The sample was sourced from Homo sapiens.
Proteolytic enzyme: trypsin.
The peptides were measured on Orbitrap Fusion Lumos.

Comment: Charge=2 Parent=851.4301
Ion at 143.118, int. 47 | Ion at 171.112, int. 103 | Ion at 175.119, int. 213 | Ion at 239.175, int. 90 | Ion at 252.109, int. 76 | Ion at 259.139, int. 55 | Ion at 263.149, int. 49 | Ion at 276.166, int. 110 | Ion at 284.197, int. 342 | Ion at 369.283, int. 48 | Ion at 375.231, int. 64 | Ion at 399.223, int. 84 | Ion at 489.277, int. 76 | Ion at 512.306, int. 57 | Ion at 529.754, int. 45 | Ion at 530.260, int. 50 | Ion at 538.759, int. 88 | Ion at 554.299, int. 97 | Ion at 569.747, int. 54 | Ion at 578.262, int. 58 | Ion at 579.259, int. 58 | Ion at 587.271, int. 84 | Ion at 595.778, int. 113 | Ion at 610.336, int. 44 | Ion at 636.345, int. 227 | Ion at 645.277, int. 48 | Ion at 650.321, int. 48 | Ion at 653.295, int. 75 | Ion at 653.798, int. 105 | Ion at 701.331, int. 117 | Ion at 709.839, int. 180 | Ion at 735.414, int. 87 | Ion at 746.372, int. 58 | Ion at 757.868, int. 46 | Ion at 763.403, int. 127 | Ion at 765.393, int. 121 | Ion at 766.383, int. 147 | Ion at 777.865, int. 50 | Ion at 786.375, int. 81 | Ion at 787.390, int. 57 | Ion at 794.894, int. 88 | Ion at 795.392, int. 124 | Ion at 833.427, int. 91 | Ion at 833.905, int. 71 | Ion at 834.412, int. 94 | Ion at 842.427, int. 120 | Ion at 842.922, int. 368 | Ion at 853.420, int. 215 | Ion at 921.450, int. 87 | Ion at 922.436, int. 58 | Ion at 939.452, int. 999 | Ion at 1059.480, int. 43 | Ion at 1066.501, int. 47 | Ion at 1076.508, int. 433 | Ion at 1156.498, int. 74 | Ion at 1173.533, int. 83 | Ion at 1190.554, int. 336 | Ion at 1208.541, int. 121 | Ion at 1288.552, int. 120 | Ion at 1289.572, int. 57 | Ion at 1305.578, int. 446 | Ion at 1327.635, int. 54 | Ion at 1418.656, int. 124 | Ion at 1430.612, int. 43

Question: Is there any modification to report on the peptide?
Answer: No modifications to list.

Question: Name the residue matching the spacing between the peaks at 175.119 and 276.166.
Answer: Here the gap is 101.047, a match for threonine (T) with its residue mass of 101.048.

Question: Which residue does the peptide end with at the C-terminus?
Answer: Arginine (R)

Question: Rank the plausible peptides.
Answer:
- LGLLDNHSSEFNVTR (0.99)

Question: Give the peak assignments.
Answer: y_1+ at 175.119, y_2+ at 276.166, y_3+ at 375.231, y_4+ at 489.277, y_5+ at 636.345, y_6+ at 765.393, y_8+ at 939.452, y_9+ at 1076.508, y_9++ at 538.759, y_10+ at 1190.554, y_10++ at 595.778, y_11+ at 1305.578, y_11++ at 653.295, y_12+ at 1418.656, y_12++ at 709.839, y_13++ at 766.383, y_14++ at 794.894, b_2+ at 171.112, b_3+ at 284.197, b_5+ at 512.306, b_7+ at 763.403, b_10+ at 1066.501, b_12+ at 1327.635, y_2-NH3+ at 259.139, y_7-H2O+ at 834.412, y_8-H2O+ at 921.450, y_8-NH3+ at 922.436, y_9-NH3+ at 1059.480, y_9-H2O++ at 529.754, y_10-NH3+ at 1173.533, y_10-NH3++ at 587.271, y_11-NH3+ at 1288.552, y_12-NH3++ at 701.331, y_13-NH3++ at 757.868, y_14-NH3++ at 786.375, b_7-NH3+ at 746.372, a_2+ at 143.118, a_7+ at 735.414, precursor-H2O++ at 842.427, precursor-NH3++ at 842.922, NH internal at 252.109, GLLD internal at 399.223, y_9-H2O++ isotope at 530.260, y_11++ isotope at 653.798, y_14++ isotope at 795.392

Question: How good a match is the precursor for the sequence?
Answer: With a calculated m/z of 851.4314, the error comes to -1.5 ppm.